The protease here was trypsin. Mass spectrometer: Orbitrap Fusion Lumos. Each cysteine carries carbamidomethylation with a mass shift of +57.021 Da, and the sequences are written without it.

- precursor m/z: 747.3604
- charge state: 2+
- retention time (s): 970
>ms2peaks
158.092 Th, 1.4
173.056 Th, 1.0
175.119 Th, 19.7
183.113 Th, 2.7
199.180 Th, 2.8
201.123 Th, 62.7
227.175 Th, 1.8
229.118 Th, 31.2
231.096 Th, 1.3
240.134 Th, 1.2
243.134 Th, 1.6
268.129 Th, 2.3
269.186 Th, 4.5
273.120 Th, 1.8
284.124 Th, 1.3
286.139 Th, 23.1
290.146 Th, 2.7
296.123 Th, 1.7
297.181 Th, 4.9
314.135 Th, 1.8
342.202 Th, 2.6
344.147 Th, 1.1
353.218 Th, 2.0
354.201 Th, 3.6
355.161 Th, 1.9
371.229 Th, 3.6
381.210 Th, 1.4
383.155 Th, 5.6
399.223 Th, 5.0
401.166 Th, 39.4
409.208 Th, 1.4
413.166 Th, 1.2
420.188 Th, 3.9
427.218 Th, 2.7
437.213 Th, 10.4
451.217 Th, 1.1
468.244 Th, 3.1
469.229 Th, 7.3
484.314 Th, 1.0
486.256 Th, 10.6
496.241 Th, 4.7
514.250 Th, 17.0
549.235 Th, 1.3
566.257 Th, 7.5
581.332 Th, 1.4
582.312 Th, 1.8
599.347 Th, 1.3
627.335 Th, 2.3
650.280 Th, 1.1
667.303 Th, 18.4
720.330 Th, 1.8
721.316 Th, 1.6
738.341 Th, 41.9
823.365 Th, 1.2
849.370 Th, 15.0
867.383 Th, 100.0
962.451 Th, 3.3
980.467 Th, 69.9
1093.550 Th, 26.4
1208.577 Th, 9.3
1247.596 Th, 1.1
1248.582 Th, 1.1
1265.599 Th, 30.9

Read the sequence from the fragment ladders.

The precursor is at m/z 747.3604, its charge is 2+, and its neutral mass is 1492.706 Da.

y-ion ladder, read starting at the C-terminus, from H2O plus a proton (19.018):
y1 175.119: +156.101 = R
y2 290.146: +115.027 = D
y3 437.213: +147.067 = F
y4 566.257: +129.044 = E
y5 667.303: +101.046 = T
y6 738.341: +71.038 = A
y7 867.383: +129.042 = E
y8 980.467: +113.084 = L/I
y9 1093.550: +113.083 = L/I
y10 1208.577: +115.027 = D
y11 1265.599: +57.022 = G
From the last y ion to the intact peptide (MH+): 228.11 = a gap that may be D + L/I, or E + V (this step gives no order)

Series: b; read from: N-terminus; start: a proton (1.007):
b2 229.118: +228.111 = a gap that may be D + L/I, or E + V, or M + P (this step gives no order)
b3 286.139: +57.021 = G
b4 401.166: +115.027 = D
b5 514.250: +113.084 = L/I
b6 627.335: +113.085 = L/I

Result: <228.111>GDLLEATEFDR, incomplete where a mass is shown. Read L as L or I.

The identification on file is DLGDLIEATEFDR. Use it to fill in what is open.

The gap of 228.111 is DL, calculated 228.111.
Peptide mass: 1492.705 Da (calculated).

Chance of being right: 99%
Fragment assignments:
158.092,y(1)-NH3
173.056,int(GD)
175.119,y(1)
199.180,int(LI-CO)
201.123,a(2)
227.175,int(LI)
229.118,b(2)
231.096,int(TE)
243.134,int(IE)
268.129,b(3)-H2O
273.120,y(2)-NH3
286.139,b(3)
290.146,y(2)
342.202,int(DLI)
383.155,b(4)-H2O
399.223,int(LGDL)
401.166,b(4)
420.188,y(3)-NH3
437.213,y(3)
486.256,a(5)
496.241,b(5)-H2O
514.250,b(5)
549.235,y(4)-NH3
566.257,y(4)
627.335,b(6)
650.280,y(5)-NH3
667.303,y(5)
720.330,y(6)-H2O
721.316,y(6)-NH3
738.341,y(6)
849.370,y(7)-H2O
867.383,y(7)
962.451,y(8)-H2O
980.467,y(8)
1093.550,y(9)
1208.577,y(10)
1247.596,y(11)-H2O
1248.582,y(11)-NH3
1265.599,y(11)